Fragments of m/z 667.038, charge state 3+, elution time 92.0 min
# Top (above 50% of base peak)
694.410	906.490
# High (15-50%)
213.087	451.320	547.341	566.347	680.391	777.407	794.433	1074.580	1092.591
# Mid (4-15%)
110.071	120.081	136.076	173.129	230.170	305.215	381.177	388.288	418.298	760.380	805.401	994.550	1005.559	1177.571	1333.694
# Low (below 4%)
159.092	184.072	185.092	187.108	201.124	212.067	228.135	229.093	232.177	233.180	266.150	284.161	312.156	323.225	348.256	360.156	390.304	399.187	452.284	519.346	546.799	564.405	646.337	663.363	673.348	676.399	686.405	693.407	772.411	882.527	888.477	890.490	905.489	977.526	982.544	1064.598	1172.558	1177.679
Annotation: 451.32 y1, 566.35 y2, 680.39 y3, 794.43 y4, 994.55 y6, 418.30 b1, 547.34 b2, 694.41 b3, 906.49 b5, 1005.56 b6, 1092.59 b7, 663.36 y3-NH3, 777.41 y4-NH3, 890.49 y5-NH3, 977.53 y6-NH3, 676.40 b3-H2O, 888.48 b5-H2O, 1074.58 b7-H2O, 390.30 a1, 519.35 a2, 1064.60 a7, 173.13 internal SI-CO, 185.09 internal PD-CO, 187.11 internal VS, 201.12 internal SI, 213.09 internal PD, 228.14 internal IN, 229.09 internal NN, 312.16 internal PDV, 360.16 internal FPD, 399.19 internal PDVS, 120.08 imm F, 305.22 intact tag
Hits:
1. (+304.21)-LEFPDVSINNDK(+304.21): 99%
Monoisotopic mass: 1998.0919 Da; Intensity explained: 83%; Backbone bonds with an ion: 10 of 11; Neutral mass: 1998.092 Da

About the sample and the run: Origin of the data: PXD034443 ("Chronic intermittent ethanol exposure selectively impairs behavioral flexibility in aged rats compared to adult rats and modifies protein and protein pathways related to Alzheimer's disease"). The specimen is from Rattus norvegicus. Recorded for this sample: material: hippocampus; time: young adult (8 weeks old at start); tmt mix: ethanol gavage and water gavage rats; fraction: 3. The digesting enzyme was trypsin. Data acquired on Q Exactive HF.